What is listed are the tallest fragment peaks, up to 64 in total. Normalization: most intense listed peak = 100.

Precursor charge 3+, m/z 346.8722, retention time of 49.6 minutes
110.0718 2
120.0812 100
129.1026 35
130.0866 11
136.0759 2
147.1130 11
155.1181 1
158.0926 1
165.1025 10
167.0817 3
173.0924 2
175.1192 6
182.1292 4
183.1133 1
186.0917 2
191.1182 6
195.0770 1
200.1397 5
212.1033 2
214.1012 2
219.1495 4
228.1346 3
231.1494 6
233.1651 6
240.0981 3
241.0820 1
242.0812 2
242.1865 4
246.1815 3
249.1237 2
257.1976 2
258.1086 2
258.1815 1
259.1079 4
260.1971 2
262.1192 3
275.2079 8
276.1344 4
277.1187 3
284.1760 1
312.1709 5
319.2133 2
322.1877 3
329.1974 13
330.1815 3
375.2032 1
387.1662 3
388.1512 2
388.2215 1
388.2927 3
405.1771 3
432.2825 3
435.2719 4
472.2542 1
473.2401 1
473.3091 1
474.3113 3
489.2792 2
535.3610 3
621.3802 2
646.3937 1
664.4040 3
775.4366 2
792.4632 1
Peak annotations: 147.1130 [y1], 275.2079 [y2], 388.2927 [y3], 535.3610 [y4], 664.4040 [y5], 792.4632 [y6], 375.2032 [b3], 129.1026 [y1-H2O], 130.0866 [y1-NH3], 257.1976 [y2-H2O], 258.1815 [y2-NH3], 646.3937 [y5-H2O], 775.4366 [y6-NH3], 388.2215 [y6-NH3^2+], 219.1495 [a2], 240.0981 [int. QE-H2O], 242.1865 [int. IK], 249.1237 [int. EF-CO], 258.1086 [int. QE], 259.1079 [int. EF-H2O], 276.1344 [int. FQ], 277.1187 [int. EF], 387.1662 [int. FQE-H2O], 405.1771 [int. FQE], 120.0812 [imm F]
Ranked matches:
* VFQEFIKK	0.99
Mods: none | Chemical formula: C51H79N11O12 | Precursor mass error: +3.7 ppm | Share of listed intensity explained: 64% | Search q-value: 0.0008 | Protein's organism: Mus musculus | Stretches of unproven order: V1-F2

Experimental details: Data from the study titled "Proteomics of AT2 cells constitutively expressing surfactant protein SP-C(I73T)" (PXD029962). The analysed material came from Mus musculus. The proteins were cleaved with trypsin. Data were collected with HCD fragmentation on Q Exactive HF.